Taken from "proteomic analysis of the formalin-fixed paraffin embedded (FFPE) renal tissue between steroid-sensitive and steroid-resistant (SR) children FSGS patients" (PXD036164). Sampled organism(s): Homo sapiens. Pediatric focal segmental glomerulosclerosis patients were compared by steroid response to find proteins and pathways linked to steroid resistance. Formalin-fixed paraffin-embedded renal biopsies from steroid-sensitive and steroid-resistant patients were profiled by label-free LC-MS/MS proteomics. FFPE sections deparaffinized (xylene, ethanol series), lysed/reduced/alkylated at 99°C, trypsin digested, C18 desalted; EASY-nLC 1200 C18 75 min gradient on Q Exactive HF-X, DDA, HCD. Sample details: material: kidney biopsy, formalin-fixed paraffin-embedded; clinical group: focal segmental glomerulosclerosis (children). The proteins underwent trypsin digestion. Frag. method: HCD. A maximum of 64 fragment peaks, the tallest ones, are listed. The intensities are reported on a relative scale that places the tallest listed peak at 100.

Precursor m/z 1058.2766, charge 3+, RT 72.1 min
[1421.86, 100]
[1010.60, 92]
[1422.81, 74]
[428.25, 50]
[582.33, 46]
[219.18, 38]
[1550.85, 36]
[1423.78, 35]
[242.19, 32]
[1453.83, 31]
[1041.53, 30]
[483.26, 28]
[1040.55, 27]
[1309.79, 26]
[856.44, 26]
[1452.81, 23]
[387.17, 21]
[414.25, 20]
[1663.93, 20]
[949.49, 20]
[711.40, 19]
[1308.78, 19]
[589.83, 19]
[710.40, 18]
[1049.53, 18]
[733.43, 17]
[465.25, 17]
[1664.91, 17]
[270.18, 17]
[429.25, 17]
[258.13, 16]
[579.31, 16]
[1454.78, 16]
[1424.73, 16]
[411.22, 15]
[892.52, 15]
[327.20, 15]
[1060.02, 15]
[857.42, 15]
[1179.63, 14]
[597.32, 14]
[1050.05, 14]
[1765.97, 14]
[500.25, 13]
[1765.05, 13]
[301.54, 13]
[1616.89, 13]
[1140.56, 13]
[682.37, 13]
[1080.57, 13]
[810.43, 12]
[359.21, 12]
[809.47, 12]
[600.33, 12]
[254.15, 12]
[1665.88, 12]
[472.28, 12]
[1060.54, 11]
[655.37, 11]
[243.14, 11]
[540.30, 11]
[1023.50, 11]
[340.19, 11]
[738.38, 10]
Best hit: [+57.0215]-VLGSSVPLEASVLVTIEPAGSVPALGVTPTVR
Certainty: less likely, 30%
Precursor neutral mass: 3171.808 Da
Marked peaks: y10 at 1010.60; b6-H2O at 582.33; y16 at 1550.85; y29++ at 1423.78; a2 at 242.19; b5-H2O at 483.26; y17 at 1663.93; y15++ at 711.40; b2 at 270.18; int(PLEA) at 411.22; b3 at 327.20; int(PLEASV) at 597.32; b6 at 600.33; y4 at 472.28; y6-NH3 at 655.37